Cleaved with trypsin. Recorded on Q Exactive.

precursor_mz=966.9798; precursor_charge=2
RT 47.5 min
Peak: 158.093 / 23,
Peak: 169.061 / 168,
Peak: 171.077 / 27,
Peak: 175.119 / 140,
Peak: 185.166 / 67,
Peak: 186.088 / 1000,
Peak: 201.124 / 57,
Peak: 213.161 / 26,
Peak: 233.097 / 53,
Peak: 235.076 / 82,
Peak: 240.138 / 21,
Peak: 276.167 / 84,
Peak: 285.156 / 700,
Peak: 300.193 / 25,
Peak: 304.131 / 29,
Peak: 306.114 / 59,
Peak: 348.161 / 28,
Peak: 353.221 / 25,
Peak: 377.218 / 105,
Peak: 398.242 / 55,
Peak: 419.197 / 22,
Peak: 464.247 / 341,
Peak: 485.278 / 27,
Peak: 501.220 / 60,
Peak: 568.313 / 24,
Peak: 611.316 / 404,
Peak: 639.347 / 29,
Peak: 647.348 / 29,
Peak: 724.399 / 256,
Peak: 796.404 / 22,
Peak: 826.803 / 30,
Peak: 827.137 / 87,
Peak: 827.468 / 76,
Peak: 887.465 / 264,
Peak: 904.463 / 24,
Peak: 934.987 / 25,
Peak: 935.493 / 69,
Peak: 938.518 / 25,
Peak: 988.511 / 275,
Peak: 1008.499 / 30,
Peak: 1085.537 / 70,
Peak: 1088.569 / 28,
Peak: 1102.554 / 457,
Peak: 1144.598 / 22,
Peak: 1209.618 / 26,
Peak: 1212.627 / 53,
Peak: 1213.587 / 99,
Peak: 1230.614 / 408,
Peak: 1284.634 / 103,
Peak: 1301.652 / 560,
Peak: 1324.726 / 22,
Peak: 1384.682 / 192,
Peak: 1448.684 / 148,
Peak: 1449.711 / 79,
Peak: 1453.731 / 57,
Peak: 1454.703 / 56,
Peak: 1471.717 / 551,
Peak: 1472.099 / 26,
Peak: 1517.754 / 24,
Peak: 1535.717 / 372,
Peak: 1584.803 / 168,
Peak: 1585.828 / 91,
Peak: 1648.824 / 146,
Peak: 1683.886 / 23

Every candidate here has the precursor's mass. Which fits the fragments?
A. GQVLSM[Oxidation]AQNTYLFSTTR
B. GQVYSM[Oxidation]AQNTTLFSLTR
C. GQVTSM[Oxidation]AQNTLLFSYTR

Final answer: A, GQVLSM[Oxidation]AQNTYLFSTTR.

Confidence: confident
Annotated peaks: 158.09 a2, 169.06 b2-NH3, 175.12 y1, 185.17 internal VL-CO, 186.09 b2, 201.12 internal LS, 213.16 internal VL, 235.08 internal SM[Oxidation], 276.17 y2, 285.16 b3, 300.19 internal VLS, 306.11 internal SM[Oxidation]A, 348.16 internal LSM[Oxidation], 377.22 y3, 398.24 b4, 419.20 internal LSM[Oxidation]A, 464.25 y4, 485.28 b5, 568.31 b6-CH4SO, 611.32 y5, 639.35 b7-CH4SO, 724.40 y6, 887.47 y7, 988.51 y8, 1085.54 y9-NH3, 1102.55 y9, 1213.59 y10-NH3, 1230.61 y10, 1284.63 y11-NH3, 1301.65 y11, 1384.68 y12-CH4SO, 1448.68 y12, 1471.72 y13-CH4SO, 1535.72 y13, 1584.80 y14-CH4SO